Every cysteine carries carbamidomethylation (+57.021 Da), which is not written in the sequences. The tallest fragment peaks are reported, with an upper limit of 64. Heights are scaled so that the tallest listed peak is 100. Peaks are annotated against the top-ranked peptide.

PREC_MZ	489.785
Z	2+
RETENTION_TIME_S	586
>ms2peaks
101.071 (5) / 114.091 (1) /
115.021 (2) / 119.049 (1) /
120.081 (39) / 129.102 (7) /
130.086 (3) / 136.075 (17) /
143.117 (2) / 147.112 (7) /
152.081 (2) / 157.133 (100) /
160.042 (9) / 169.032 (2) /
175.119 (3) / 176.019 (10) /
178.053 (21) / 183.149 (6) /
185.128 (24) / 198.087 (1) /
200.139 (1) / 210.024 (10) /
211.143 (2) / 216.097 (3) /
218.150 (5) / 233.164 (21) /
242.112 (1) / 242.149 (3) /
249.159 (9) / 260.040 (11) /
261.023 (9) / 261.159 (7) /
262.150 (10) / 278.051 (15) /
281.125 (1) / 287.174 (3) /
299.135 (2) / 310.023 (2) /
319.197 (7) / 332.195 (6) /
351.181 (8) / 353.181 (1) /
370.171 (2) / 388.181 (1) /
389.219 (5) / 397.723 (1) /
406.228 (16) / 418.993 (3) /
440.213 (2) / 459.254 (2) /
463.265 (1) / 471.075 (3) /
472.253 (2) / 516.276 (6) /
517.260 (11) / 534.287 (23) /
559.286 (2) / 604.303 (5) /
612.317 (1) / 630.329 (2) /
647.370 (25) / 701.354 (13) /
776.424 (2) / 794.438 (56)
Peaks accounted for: 147.11 (y1), 218.15 (y2), 319.20 (y3), 406.23 (y4), 534.29 (y5), 647.37 (y6), 794.44 (y7), 397.72 (y7(2+)), 185.13 (b2), 332.20 (b3), 129.10 (y1-H2O), 130.09 (y1-NH3), 200.14 (y2-H2O), 516.28 (y5-H2O), 517.26 (y5-NH3), 776.42 (y7-H2O), 157.13 (a2), 198.09 (internal-QS-H2O), 216.10 (internal-QS), 233.16 (internal-IF-CO), 242.15 (internal-LQ), 261.16 (internal-IF), 388.18 (internal-QSTA), 389.22 (internal-FLQ), 101.07 (imm(Q)), 120.08 (imm(F))
What it could be:
#1 AIFLQSTAK [99%]
Formula: C45H75N11O13 | Explained intensity: 66% | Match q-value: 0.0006 | Protein match: EGF-like domain-containing protein (DDB_G0270488, Q55E77) | Protein positions: 1548-1556 | Taxon: Dictyostelium discoideum | Neutral mass: 977.555 Da | Residues the ladder does not order: A1-I2

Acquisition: Organisms in this study: Dictyostelium discoideum and Salmonella enterica subsp. enterica serovar Typhimurium str. 14028S. The study asks how the Salmonella Typhimurium effectors SopB and SifA remodel the Salmonella-containing vacuole in the amoeba Dictyostelium discoideum. Fractions enriched in the vacuoles were isolated from amoebae infected with wild-type, sopB or sifA bacteria and analysed by gel-fractionated shotgun proteomics. Sample details: fraction: gel slice 1. For digestion, trypsin was used. Instrument: Q Exactive (fragmentation by HCD).